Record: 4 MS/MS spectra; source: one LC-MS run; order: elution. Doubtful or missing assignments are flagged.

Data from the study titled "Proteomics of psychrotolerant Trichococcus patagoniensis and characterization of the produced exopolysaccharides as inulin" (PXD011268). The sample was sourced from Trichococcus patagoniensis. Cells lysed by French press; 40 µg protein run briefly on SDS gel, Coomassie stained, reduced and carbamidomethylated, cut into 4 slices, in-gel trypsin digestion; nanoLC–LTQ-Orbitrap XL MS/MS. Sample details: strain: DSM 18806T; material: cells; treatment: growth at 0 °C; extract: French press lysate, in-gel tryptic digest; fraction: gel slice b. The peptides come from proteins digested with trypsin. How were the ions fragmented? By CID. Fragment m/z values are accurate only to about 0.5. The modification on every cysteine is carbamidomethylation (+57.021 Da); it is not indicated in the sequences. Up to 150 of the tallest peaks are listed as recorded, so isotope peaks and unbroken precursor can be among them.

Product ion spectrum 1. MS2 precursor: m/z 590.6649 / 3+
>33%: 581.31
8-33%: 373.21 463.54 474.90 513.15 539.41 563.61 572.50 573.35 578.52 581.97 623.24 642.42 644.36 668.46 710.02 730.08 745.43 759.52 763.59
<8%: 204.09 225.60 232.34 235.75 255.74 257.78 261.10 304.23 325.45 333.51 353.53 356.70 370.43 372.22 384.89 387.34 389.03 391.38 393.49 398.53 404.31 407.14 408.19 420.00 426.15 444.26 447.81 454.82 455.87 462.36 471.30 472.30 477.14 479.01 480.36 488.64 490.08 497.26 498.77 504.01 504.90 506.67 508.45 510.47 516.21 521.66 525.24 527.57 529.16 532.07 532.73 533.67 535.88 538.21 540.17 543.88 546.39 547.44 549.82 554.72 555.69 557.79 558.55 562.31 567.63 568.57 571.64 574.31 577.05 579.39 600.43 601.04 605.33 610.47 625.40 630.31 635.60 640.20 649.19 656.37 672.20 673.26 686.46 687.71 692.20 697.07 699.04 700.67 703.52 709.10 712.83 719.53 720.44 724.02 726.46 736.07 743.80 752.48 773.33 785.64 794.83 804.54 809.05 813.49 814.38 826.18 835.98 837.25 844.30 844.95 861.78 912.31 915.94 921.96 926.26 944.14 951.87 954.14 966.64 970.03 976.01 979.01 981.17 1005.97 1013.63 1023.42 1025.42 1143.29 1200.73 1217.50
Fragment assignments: 304.23 y2, 373.21 y6^2, 513.15 b11^2, 581.31 b7-18, 644.36 y5, 745.43 y6
Top candidate: AGKTGIALTLVTPNEER (55%)

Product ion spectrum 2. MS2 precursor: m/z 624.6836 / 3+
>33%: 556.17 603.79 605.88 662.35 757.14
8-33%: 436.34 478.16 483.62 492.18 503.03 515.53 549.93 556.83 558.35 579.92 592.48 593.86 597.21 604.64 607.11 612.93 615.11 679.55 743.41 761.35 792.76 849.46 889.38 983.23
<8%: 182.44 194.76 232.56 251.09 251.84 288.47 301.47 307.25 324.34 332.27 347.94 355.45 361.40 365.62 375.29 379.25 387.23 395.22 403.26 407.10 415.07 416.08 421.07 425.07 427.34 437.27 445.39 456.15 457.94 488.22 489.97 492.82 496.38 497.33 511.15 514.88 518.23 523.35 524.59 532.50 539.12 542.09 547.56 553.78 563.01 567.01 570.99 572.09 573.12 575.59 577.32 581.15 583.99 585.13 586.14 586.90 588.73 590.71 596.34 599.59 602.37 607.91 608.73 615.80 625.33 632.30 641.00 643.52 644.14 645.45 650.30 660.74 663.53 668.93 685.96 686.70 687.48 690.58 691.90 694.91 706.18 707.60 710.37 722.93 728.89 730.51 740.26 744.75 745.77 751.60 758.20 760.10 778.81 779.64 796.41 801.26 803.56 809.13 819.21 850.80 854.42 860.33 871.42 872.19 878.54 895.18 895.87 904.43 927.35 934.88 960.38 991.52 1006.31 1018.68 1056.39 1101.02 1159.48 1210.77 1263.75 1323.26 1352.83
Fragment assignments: 387.23 y3, 483.62 b9-17^2 or b9-18^2, 492.18 b9^2, 515.53 y4, 556.17 b10^2, 558.35 y9^2, 593.86 y10^2, 597.21 b11-17^2 or b11-18^2, 605.88 b11^2, 662.35 y5, 663.53 y5 M+1, 679.55 b12^2, 743.41 b13^2 or y6-18, 757.14 b7, 758.20 b7 M+1, 761.35 y6, 792.76 b14^2, 849.46 b15^2, 854.42 b8, 889.38 y7, 983.23 b9
Top candidate: IHIHANAPEQVFQVLR (99%)

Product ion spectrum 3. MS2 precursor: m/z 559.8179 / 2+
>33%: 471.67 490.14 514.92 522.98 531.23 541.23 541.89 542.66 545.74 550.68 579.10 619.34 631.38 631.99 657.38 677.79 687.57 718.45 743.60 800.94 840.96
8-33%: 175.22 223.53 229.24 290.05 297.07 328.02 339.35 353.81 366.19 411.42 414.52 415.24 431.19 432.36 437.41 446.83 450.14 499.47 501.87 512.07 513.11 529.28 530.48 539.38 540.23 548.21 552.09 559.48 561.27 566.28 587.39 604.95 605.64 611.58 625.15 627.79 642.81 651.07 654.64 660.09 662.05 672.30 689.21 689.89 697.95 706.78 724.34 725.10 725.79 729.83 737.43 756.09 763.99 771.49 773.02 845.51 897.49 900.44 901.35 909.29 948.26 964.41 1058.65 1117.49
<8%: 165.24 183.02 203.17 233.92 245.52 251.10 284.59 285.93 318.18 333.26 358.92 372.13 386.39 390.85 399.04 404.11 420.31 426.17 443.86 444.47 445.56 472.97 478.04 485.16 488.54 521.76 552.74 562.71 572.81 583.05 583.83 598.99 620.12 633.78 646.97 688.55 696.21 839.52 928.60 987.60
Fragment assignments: nothing assigned
Top candidate: unknown

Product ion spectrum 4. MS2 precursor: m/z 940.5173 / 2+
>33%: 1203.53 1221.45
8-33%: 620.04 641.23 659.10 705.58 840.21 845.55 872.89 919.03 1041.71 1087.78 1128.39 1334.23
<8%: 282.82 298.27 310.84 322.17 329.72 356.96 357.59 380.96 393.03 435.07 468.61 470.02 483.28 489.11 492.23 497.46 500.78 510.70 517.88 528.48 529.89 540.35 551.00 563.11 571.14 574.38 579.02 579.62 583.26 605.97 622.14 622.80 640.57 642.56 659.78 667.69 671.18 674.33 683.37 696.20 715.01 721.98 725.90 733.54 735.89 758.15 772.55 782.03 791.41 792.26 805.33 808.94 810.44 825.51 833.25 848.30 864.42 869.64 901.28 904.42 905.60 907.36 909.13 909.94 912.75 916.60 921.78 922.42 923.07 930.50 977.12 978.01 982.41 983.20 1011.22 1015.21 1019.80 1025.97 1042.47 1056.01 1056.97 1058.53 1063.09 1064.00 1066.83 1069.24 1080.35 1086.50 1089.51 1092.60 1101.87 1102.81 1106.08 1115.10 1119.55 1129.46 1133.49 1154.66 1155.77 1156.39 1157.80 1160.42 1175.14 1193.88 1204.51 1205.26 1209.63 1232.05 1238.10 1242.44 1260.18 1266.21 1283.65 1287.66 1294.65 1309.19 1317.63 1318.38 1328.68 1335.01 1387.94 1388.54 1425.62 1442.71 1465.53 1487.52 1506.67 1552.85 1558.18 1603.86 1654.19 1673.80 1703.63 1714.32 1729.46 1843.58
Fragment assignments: 393.03 y3, 563.11 y5, 620.04 y6, 641.23 b6-18, 659.10 b6, 1011.22 y9, 1221.45 y11, 1242.44 b11-18, 1465.53 y13, 1487.52 b14
Top candidate: LTSIMLPLYDIGAVAM(ox)R (99%)